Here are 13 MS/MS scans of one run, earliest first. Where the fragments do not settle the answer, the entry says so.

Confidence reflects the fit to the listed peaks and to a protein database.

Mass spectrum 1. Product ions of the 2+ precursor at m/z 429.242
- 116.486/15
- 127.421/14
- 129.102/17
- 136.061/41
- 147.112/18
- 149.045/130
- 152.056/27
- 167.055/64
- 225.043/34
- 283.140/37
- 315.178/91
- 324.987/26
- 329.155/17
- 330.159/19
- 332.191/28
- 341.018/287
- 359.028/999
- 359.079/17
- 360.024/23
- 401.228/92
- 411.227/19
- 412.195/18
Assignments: none
Candidates, best first: unassigned

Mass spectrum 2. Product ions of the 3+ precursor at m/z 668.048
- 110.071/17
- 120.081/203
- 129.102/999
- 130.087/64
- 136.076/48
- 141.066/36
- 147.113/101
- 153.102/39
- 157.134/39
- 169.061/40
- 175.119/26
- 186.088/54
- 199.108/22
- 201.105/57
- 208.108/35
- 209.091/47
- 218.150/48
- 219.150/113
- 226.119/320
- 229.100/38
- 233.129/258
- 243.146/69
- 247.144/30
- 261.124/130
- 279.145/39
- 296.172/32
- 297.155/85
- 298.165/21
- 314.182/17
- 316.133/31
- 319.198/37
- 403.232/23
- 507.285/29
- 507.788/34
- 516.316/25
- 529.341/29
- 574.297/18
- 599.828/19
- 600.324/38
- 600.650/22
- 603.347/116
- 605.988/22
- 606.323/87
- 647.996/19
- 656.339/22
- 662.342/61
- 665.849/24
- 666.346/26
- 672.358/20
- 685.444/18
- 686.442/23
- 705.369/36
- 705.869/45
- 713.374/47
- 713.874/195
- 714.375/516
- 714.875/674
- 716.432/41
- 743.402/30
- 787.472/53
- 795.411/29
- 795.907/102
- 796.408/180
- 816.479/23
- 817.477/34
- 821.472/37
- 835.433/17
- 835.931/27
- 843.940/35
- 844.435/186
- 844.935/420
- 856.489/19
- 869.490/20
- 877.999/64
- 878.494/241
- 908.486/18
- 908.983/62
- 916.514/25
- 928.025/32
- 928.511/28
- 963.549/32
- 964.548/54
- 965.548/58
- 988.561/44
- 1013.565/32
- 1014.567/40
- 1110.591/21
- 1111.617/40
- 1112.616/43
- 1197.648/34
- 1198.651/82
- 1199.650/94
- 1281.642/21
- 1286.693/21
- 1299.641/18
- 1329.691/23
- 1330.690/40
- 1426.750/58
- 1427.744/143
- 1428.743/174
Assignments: none
Candidates, best first: no peptide assigned
Seems to contain ions of: ANKPYPMSFFMRPITAK (3+, m/z 667.02): y1 (147.11), b2 (186.09), y2 (218.15), b3 (314.18), y3 (319.20), b5 (574.30), y7 (816.48), y8 (963.55), y10 (1197.65)

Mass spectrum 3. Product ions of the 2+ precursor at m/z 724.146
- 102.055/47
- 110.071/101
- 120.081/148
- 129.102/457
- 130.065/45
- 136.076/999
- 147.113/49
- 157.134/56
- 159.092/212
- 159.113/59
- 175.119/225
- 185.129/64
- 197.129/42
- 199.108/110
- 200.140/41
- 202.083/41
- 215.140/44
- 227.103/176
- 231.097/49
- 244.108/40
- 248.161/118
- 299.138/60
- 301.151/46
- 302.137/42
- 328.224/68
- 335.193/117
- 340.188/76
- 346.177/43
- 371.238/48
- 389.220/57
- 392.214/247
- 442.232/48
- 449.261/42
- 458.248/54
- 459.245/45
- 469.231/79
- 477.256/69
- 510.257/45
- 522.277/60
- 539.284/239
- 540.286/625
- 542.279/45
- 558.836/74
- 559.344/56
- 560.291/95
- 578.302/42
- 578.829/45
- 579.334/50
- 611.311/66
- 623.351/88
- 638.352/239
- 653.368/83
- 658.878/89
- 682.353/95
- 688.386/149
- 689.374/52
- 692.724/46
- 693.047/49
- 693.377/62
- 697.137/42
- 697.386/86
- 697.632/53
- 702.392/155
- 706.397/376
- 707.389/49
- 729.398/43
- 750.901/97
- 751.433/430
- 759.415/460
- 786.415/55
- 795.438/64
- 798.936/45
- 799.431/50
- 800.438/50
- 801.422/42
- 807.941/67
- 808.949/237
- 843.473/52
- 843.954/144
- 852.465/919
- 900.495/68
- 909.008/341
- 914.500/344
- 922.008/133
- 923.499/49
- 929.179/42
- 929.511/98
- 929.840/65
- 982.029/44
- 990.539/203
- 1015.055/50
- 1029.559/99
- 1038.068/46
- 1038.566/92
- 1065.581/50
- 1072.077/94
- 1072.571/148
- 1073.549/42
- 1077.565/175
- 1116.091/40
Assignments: none
Candidates, best first: not identified

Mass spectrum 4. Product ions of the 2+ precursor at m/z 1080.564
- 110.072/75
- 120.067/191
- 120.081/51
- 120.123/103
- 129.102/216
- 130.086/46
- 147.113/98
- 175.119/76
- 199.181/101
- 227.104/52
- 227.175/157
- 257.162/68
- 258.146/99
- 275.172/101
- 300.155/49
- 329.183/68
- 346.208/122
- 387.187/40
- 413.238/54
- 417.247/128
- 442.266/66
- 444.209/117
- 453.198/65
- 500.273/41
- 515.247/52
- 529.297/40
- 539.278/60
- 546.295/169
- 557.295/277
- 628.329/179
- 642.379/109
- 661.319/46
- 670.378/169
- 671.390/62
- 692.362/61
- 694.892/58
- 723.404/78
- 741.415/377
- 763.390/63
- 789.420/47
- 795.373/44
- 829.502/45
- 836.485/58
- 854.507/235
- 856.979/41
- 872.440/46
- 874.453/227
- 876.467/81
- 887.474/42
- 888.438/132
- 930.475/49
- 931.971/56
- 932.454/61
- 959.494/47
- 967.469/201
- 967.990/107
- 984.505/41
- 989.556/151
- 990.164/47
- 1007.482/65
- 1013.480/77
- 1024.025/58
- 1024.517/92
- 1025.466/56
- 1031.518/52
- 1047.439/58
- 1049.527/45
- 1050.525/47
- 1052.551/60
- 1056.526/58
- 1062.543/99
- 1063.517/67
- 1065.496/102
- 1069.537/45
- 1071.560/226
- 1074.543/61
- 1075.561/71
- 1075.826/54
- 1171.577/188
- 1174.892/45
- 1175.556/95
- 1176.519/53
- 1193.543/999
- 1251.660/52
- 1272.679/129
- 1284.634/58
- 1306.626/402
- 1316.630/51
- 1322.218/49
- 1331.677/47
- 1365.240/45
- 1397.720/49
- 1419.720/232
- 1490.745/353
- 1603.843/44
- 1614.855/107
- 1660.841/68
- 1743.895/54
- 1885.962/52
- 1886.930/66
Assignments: none
Candidates, best first: unknown

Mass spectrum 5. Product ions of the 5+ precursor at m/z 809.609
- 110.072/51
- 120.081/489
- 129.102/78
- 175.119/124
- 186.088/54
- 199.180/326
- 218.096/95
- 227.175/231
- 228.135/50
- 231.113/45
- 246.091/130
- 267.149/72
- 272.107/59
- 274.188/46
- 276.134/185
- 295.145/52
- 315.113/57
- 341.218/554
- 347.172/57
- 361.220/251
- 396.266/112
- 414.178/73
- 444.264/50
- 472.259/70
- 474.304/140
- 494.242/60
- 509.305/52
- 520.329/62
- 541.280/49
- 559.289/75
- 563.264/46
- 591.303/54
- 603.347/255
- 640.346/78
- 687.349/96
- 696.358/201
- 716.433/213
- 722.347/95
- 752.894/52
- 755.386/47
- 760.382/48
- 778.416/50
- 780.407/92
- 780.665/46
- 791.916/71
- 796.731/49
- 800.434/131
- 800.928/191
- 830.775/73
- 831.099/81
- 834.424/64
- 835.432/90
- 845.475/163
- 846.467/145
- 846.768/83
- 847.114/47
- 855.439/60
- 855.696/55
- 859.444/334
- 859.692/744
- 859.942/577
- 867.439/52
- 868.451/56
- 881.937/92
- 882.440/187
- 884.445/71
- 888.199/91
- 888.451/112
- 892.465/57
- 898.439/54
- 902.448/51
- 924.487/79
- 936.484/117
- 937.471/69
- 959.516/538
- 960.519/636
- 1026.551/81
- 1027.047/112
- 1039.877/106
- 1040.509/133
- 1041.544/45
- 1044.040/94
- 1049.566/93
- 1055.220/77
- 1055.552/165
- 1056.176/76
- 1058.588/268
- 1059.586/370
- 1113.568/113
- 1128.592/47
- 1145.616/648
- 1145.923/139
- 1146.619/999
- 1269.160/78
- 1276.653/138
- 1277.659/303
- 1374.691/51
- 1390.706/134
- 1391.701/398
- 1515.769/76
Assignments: none
Candidates, best first: no confident match
Seems to contain ions of: LLNMSVNEIELSVR (2+, m/z 808.94): y1 (175.12), b2 (227.18), y2 (274.19), b3 (341.22), y3 (361.22), b4 (472.26), y4 (474.30), b5 (559.29), y5 (603.35), y6 (716.43), y7 (845.48), y8 (959.52), y9 (1058.59), y10 (1145.62), y11 (1276.65), y12 (1390.71)

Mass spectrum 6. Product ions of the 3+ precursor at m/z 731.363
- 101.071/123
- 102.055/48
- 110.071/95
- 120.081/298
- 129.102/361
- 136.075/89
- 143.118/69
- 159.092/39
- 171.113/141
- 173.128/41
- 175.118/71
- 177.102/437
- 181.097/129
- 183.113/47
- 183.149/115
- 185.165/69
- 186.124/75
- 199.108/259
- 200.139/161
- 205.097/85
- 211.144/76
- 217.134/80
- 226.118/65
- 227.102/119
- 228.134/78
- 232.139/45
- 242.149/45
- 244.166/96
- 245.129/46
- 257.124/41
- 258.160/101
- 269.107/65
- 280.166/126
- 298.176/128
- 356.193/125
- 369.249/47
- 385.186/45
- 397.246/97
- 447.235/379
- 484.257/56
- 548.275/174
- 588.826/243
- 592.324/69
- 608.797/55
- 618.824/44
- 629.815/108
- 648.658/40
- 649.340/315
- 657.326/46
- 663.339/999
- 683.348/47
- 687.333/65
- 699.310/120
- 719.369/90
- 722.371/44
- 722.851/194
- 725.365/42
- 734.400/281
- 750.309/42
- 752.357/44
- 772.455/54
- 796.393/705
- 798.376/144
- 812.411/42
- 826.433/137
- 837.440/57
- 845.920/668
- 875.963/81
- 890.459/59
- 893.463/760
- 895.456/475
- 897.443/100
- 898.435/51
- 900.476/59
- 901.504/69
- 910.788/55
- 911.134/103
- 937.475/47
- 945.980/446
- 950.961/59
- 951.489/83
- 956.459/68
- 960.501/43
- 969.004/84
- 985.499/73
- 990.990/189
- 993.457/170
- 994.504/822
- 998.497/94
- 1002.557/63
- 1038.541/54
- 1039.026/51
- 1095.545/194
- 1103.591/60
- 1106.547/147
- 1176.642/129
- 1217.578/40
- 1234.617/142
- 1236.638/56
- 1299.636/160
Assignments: none
Candidates, best first: unknown

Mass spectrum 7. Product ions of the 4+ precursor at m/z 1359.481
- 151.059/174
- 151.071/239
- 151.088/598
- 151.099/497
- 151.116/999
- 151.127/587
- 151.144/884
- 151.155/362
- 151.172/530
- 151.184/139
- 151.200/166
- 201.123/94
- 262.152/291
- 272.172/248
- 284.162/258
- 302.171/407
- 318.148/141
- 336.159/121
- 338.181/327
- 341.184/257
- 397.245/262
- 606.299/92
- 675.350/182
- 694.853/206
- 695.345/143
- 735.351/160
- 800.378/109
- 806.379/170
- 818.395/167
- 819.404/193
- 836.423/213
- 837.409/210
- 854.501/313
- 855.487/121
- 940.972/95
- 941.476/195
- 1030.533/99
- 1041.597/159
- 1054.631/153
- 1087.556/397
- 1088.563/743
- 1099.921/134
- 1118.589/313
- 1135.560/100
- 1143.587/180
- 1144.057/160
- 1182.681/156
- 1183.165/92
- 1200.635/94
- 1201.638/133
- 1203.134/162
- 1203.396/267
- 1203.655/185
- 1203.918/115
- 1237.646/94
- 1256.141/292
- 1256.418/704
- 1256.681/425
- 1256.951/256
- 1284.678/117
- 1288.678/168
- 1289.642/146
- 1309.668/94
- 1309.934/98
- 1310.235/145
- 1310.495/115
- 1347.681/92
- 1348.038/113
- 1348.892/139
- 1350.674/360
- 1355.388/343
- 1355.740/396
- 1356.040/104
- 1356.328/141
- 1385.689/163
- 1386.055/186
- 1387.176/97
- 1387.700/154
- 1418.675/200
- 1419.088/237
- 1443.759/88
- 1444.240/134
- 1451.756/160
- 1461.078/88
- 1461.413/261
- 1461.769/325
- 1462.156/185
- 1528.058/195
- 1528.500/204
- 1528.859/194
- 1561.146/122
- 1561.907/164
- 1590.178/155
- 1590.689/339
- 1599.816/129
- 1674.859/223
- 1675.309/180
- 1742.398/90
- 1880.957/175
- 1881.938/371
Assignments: none
Candidates, best first: no confident match

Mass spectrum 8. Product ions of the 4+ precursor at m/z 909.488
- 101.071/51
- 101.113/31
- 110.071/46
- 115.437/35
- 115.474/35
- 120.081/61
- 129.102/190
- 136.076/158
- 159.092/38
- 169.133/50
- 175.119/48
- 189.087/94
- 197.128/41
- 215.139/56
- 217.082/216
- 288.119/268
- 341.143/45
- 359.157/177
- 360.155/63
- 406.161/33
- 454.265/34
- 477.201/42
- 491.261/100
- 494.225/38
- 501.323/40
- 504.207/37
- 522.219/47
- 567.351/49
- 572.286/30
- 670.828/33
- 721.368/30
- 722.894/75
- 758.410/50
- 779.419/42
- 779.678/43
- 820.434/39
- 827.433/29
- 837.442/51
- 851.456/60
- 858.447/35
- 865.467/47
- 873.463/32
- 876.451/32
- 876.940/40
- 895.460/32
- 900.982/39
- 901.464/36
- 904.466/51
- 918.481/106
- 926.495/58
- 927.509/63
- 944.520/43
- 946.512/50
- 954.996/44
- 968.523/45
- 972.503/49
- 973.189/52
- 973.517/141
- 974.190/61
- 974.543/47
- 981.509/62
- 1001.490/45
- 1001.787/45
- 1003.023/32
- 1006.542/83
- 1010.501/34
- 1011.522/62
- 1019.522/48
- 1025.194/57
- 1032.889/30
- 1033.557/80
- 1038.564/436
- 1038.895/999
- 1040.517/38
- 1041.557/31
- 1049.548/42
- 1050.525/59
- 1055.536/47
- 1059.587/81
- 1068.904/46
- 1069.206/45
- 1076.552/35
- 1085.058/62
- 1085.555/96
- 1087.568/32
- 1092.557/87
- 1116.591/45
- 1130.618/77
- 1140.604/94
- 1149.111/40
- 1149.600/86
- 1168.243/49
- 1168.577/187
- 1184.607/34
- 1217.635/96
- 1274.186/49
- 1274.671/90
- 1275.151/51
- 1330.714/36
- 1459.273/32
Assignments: none
Candidates, best first: unassigned

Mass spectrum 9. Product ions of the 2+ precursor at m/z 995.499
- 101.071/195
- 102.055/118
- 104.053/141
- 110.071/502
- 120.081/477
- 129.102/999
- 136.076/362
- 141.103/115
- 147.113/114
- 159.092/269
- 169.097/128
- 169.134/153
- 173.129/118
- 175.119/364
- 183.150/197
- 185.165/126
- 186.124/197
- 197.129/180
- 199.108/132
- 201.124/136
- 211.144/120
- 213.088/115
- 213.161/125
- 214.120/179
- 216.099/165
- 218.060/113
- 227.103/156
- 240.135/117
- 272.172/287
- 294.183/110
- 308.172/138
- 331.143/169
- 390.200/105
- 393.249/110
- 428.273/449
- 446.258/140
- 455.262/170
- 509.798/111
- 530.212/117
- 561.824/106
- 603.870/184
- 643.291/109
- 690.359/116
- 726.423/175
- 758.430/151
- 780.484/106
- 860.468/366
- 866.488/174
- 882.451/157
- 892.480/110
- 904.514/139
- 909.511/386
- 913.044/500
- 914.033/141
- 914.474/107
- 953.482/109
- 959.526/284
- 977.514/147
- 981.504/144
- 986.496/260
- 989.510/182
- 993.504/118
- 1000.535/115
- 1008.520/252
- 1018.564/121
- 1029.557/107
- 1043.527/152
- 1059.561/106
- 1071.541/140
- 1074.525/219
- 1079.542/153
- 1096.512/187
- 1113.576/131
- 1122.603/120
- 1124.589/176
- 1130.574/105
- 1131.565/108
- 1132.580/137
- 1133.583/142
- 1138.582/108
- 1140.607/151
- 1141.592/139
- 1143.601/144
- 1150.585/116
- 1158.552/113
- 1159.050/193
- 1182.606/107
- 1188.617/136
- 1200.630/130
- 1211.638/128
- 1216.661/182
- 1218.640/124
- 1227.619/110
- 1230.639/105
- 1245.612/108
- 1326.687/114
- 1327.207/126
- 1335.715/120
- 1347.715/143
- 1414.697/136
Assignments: immonium E (102.06), immonium M (104.05), y1 (175.12), b5 (530.21), b6 (643.29), y6 (690.36), y8 (860.47), y9 (959.53), precursor-H2O++ (986.50), y11 (1216.66), y12 (1347.72)
Candidates, best first: {"DDVAELMEKVGLSPSLMR": "toss-up, 60%", "something unlisted": "toss-up, 40%"}

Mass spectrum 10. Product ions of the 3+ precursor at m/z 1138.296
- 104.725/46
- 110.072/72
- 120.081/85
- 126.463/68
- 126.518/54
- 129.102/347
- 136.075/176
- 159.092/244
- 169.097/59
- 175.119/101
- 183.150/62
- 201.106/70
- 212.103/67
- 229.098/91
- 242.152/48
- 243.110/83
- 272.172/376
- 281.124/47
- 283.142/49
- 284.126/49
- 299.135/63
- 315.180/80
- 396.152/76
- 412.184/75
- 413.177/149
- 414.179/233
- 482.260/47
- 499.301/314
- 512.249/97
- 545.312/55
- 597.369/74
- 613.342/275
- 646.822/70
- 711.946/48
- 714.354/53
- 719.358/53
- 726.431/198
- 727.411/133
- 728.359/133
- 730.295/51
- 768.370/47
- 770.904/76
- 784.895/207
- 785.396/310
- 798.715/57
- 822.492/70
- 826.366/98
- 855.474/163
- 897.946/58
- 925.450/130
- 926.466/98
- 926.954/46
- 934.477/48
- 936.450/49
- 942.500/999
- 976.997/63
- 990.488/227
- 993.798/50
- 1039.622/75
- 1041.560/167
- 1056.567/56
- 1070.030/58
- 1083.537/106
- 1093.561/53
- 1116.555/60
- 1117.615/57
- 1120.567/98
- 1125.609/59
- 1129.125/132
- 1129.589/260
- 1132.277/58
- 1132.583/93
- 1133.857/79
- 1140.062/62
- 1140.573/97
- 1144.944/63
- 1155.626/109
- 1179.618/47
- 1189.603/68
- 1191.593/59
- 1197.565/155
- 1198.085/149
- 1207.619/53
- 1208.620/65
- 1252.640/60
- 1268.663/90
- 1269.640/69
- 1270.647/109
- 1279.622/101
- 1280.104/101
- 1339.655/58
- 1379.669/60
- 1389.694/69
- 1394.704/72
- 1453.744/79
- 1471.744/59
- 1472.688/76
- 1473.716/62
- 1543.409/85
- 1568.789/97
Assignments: none
Candidates, best first: unknown

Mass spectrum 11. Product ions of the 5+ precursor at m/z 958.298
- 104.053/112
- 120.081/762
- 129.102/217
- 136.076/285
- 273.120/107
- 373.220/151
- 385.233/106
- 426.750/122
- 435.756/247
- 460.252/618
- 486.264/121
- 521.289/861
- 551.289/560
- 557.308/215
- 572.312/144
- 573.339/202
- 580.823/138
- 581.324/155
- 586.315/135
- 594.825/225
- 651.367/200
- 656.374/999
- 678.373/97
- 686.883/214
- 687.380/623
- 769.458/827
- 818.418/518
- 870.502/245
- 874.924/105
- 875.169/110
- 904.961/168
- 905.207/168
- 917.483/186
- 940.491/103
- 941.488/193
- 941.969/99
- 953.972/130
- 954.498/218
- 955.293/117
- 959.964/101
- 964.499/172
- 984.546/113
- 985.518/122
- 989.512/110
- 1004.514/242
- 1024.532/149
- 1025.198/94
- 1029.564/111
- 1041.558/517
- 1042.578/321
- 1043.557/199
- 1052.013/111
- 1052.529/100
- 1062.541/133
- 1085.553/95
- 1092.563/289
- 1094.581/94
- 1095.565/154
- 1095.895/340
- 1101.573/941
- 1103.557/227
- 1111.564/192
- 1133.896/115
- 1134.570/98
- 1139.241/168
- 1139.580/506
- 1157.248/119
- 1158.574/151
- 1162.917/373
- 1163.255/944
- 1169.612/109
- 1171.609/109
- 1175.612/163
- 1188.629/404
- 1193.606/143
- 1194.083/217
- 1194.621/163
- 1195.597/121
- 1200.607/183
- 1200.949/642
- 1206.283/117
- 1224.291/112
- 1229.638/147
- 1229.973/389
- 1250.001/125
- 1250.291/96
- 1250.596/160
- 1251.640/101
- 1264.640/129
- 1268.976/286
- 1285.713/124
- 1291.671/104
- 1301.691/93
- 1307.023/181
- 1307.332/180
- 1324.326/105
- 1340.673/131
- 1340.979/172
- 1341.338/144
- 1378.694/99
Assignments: none
Candidates, best first: no reliable match

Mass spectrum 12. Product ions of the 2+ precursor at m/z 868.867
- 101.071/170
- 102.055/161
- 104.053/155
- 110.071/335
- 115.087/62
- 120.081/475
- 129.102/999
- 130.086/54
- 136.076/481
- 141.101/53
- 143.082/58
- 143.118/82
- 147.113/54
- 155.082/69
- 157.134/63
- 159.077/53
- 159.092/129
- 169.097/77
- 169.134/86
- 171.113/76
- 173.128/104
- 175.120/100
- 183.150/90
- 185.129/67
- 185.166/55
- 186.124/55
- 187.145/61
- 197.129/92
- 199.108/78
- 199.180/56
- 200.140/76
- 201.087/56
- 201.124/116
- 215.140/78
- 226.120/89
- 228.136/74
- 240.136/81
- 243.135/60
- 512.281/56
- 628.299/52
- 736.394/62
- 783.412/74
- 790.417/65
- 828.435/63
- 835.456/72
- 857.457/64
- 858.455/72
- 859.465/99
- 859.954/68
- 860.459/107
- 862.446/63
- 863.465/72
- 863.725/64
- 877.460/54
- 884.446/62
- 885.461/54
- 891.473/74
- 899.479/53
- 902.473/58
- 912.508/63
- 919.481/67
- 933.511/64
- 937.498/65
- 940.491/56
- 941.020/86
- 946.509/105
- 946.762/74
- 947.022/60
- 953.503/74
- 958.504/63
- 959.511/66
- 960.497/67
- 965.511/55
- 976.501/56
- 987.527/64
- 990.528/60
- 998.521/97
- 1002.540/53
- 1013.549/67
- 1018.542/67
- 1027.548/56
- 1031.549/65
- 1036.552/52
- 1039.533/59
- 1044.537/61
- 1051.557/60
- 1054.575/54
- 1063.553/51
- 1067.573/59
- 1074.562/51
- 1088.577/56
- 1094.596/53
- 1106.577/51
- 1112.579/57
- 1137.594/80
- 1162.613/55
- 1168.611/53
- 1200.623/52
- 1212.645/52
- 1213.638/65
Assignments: a1 (101.07), immonium H (110.07), y1-H2O (129.10), y1-NH3 (130.09), y1 (147.11), y8-NH3 (902.47), y8 (919.48), y9 (990.53)
Candidates, best first: {"QDCCGCHACVTICPRK": "toss-up, 55%", "something unlisted": "toss-up, 45%"}

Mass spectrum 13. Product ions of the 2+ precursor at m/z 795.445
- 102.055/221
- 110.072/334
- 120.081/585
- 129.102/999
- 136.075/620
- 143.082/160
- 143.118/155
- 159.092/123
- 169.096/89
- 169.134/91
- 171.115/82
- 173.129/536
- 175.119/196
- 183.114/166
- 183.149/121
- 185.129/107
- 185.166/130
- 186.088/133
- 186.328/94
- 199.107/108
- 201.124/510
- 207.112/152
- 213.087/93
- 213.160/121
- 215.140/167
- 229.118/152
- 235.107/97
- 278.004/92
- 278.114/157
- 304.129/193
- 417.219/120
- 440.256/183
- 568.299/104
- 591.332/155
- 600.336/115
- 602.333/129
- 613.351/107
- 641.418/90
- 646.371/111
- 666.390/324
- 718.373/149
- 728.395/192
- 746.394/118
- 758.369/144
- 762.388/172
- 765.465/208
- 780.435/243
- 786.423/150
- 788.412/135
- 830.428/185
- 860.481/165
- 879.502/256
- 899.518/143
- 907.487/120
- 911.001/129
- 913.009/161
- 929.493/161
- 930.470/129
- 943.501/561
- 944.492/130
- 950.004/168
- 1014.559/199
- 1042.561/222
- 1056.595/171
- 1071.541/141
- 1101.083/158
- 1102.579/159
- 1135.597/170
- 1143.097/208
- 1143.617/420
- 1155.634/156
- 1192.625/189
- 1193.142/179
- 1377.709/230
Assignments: none
Candidates, best first: unidentified

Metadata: The analysed material came from Akkermansia muciniphila ATCC BAA-835. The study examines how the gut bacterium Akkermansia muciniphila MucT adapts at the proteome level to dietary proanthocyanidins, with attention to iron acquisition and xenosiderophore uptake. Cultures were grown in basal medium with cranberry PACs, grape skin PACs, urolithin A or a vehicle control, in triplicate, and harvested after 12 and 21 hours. Conditions of this sample: strain: MucT (ATCC BAA-835); material: cells; medium: basal medium; treatment: vehicle control; time: 12 h. Proteolytic enzyme: trypsin. The mass spectrometer used was Orbitrap Exploris 480, with HCD as the fragmentation method.